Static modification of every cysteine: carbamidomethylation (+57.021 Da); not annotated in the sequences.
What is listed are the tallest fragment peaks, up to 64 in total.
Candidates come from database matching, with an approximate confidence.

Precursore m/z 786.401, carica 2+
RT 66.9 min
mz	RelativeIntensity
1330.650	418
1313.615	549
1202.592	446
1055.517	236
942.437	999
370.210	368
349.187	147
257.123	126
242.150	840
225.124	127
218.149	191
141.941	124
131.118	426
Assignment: IQQFLSQNTYMAK
Probability correct: 99%
Mods: none
Chemical formula: C70H110N18O21S
Residues the ladder does not order: I1-Q2, S6-Y10, A12-K13
Interpreted peaks:
942.437,y8
242.150,b2
1313.615,y11-17
1202.592,y10
1330.650,y11
370.210,b3
1055.517,y9
218.149,y2
349.187,y3
225.124,b2-17
257.123,internal QQ

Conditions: Sample from Microbacterium sp. Recorded for this sample: strain: Viu2A. Protease used: trypsin. Instrument = Q Exactive HF.